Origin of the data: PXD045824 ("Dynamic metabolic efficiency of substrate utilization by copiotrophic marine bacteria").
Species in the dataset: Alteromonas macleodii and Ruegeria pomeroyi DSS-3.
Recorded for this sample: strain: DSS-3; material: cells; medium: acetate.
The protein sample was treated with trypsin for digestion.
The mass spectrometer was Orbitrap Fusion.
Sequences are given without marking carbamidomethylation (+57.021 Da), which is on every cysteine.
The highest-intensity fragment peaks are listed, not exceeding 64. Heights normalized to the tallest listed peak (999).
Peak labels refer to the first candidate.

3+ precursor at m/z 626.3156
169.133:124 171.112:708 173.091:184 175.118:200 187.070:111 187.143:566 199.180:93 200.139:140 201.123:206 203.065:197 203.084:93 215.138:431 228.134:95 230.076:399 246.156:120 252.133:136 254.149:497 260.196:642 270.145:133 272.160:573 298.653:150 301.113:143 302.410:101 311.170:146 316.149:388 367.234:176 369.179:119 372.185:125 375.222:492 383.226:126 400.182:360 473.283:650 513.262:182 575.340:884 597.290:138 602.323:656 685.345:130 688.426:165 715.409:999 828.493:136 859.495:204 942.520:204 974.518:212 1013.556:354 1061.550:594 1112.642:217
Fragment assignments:
260.196 y2 +LK
375.222 y3 +D
575.340 y5 +TV
688.426 y6 +L
859.495 y8 +GN
974.518 y9 +D
1061.550 y10 +S
171.112 b2 +VA
400.182 b4 +DN
513.262 b5 +I
685.345 b7 +TA
597.290 b6-NH3
372.185 a4
301.113 int(ADN)
316.149 int(TVD)
Leading candidate: VADNITAMSDGNLTVDLK (prob. 0.99)
PTMs: none
Chemical formula: C78H133N21O30S
Monoisotopic mass: 1875.9248 Da
Mass error: +0.1 ppm
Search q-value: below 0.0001
Measured neutral mass: 1875.925 Da
Another precursor seems to contribute: AVTIPATIVANILEGAVAR, 3+, precursor 627.04. Ions: y1 175.118, y2 246.156, b3 272.160, y5 473.283, y6 602.323, y7 715.409, y8 828.493, y11 1112.642